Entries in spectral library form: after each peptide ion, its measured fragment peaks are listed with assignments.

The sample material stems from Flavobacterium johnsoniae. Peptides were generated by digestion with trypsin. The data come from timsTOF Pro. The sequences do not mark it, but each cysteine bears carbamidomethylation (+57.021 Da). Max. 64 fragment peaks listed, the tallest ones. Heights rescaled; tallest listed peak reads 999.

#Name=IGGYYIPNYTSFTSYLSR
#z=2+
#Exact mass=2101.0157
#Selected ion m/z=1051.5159
| Ion m/z | Relative intensity | assignment |
| :--- | :--- | :--- |
| 228.135 | 19 | b3 |
| 262.151 | 14 | y2 |
| 270.109 | 16 |  |
| 277.153 | 12 |  |
| 339.130 | 12 |  |
| 346.177 | 10 |  |
| 390.231 | 15 |  |
| 391.197 | 49 | b4 |
| 440.223 | 11 |  |
| 441.177 | 40 | internal-GGYY |
| 481.244 | 10 |  |
| 483.254 | 12 |  |
| 526.263 | 139 | a5 |
| 528.267 | 10 |  |
| 538.294 | 14 | y4 |
| 554.262 | 213 | b5 |
| 587.206 | 15 |  |
| 587.221 | 14 |  |
| 589.211 | 10 |  |
| 595.330 | 10 |  |
| 619.238 | 12 |  |
| 622.326 | 19 |  |
| 623.319 | 15 |  |
| 624.308 | 11 |  |
| 625.336 | 23 | y5 |
| 639.335 | 21 |  |
| 639.349 | 146 | a6 |
| 649.331 | 24 | b6-H2O |
| 667.345 | 424 | b6 |
| 710.342 | 11 |  |
| 726.385 | 13 | y6 |
| 750.285 | 21 |  |
| 776.381 | 17 |  |
| 776.404 | 12 |  |
| 785.382 | 11 |  |
| 812.365 | 12 |  |
| 817.391 | 10 |  |
| 818.336 | 14 |  |
| 832.450 | 11 |  |
| 844.371 | 14 |  |
| 858.426 | 16 |  |
| 879.933 | 13 |  |
| 932.444 | 10 |  |
| 960.472 | 26 | y8 |
| 962.418 | 12 |  |
| 966.456 | 11 | y16^2 |
| 993.496 | 17 |  |
| 995.476 | 25 |  |
| 1018.038 | 21 |  |
| 1028.995 | 15 |  |
| 1041.498 | 13 | b9 |
| 1043.001 | 14 | precursor-NH3^2 |
| 1061.511 | 21 | y9 |
| 1224.578 | 18 | y10 |
| 1240.581 | 22 |  |
| 1264.559 | 12 |  |
| 1269.711 | 11 |  |
| 1435.646 | 27 |  |
| 1435.688 | 232 | y12 |
| 1517.729 | 10 |  |
| 1548.787 | 16 | y13 |
| 2102.027 | 999 | precursor |
Confidence in the match: 99%